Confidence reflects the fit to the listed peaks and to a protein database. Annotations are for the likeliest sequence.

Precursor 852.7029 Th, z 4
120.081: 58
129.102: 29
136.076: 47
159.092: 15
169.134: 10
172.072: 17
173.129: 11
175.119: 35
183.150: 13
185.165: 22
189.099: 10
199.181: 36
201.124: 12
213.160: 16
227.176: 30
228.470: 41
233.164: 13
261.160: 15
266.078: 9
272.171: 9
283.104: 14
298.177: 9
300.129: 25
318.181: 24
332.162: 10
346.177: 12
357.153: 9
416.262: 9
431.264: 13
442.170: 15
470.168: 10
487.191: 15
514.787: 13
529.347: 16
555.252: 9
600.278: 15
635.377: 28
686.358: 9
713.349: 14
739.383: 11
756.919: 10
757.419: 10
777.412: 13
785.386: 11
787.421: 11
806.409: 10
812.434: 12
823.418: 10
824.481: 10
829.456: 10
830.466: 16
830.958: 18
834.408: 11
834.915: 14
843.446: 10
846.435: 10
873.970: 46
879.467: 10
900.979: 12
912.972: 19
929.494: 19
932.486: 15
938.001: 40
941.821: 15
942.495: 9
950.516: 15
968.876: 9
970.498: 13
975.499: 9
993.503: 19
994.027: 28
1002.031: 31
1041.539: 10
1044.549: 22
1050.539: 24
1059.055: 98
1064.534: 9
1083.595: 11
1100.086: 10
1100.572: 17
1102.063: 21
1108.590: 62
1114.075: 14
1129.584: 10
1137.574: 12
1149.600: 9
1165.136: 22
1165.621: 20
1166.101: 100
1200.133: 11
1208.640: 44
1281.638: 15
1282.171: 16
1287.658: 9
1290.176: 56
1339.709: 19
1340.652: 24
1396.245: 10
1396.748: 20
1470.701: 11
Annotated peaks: 175.119 y_1 | 529.347 y_4 | 514.787 y_8++ | 635.377 y_10++ | 756.919 y_12++ | 830.466 y_13++ | 873.970 y_14++ | 938.001 y_15++ | 1002.031 y_16++ | 1059.055 y_17++ | 1108.590 y_18++ | 739.383 y_18+++ | 1165.136 y_19++ | 1208.640 y_20++ | 1290.176 y_21++ | 1339.709 y_22++ | 1396.245 y_23++ | 968.876 y_24+++ | 172.072 b_2 | 300.129 b_3 | 357.153 b_4 | 829.456 b_8 | 929.494 y_15-NH3++ | 1050.539 y_17-NH3++ | 1100.086 y_18-NH3++ | 1200.133 y_20-NH3++ | 283.104 b_3-NH3 | 487.191 b_5-NH3 | 600.278 b_6-NH3 | 812.434 b_8-NH3 | 975.499 b_9-NH3 | 173.129 internal SL-CO | 185.165 internal LV-CO | 199.181 internal IL-CO | 201.124 internal SL | 213.160 internal LV | 227.176 internal IL | 233.164 internal FI-CO | 261.160 internal FI | 318.181 internal GFI | 431.264 internal GFIL | 120.081 immonium F | 136.076 immonium Y | 757.419 y_12++ M+1 | 1396.748 y_23++ M+1
Proposed peptides:
  NGQGFILVYSLVNQQSFQDIKPMRDQIIR [0.99]
Monoisotopic mass: 3406.7820 Da; Mass error: +0.2 ppm; Share of listed intensity explained: 56%; Cleavages seen: 20 of 28; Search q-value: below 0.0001; Observed mass: 3406.782 Da

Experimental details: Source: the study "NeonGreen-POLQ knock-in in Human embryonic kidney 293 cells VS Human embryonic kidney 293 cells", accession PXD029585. The specimen is from Homo sapiens. Sample conditions: strain: HEK-293T; material: nuclear extract; extract: mNeonGreen-Trap immunoprecipitation. Enzymatic digestion was performed using trypsin. Acquisition: HCD on Orbitrap Exploris 480.